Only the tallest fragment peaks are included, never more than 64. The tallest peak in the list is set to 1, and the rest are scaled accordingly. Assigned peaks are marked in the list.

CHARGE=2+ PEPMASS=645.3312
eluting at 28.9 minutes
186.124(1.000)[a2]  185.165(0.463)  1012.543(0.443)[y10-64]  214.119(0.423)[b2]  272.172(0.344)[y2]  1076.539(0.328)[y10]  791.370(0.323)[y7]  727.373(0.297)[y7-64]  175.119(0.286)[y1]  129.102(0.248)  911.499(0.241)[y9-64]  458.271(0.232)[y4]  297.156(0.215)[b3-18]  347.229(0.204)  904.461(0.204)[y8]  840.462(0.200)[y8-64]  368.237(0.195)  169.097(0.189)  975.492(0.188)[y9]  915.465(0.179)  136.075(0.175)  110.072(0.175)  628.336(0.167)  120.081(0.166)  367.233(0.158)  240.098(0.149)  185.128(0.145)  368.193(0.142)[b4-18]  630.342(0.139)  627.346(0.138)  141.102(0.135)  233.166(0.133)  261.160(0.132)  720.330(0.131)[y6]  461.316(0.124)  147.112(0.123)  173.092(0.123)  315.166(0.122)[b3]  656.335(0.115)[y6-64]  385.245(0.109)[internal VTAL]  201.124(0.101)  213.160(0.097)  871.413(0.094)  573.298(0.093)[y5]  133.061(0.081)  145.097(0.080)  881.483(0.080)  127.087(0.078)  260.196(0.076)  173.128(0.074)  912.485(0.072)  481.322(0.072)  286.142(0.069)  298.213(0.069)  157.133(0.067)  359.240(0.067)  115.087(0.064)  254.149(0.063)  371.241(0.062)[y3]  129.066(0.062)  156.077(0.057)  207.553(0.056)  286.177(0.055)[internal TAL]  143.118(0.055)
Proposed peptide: NVTALAM[Oxidation]DSVPR
Conf.: very high
Mods: oxidation on M7 | Molecular formula: C53H92N16O19S | Matched intensity: 52%

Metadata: Protease for the digest: trypsin. For these measurements the instrument was Q Exactive and fragmentation was done by HCD.